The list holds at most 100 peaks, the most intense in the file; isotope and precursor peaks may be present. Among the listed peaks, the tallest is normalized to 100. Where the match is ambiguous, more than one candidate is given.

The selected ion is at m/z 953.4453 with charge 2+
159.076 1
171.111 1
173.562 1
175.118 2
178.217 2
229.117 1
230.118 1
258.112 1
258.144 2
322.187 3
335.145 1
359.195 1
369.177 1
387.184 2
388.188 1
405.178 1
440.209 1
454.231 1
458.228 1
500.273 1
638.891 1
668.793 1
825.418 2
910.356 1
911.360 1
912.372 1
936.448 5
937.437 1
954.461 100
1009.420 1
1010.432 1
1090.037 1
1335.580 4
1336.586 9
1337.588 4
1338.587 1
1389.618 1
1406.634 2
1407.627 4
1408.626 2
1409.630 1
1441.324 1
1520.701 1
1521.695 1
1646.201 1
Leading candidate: SAVEIAPTQVTETDEC(+57.02)R
Confidence: secure, 99%
Modifications: carbamidomethylation on C16; Calculated mass: 1904.8786 Da; Mass error: -1.3 ppm; Matched intensity: 11%; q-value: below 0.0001; Precursor neutral mass: 1904.876 Da
Ions assigned: 175.12 (y1), 335.15 (y2), 910.36 (y7), 1009.42 (y8), 1335.58 (y11), 1406.63 (y12), 159.08 (b2), 258.14 (b3), 387.18 (b4), 500.27 (b5), 369.18 (b4-H2O), 388.19 (b4 isotope), 911.36 (y7 isotope), 1010.43 (y8 isotope)

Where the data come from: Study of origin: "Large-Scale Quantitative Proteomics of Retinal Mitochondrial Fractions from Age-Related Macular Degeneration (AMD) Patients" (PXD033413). Organism: Homo sapiens. Sample details: material: retinal pigment epithelium, organelle-enriched fraction; clinical group: no AMD (Minnesota Grading System stage 1). Peptides were produced with trypsin as the protease. Tandem mass spectra were obtained on Orbitrap Fusion Lumos.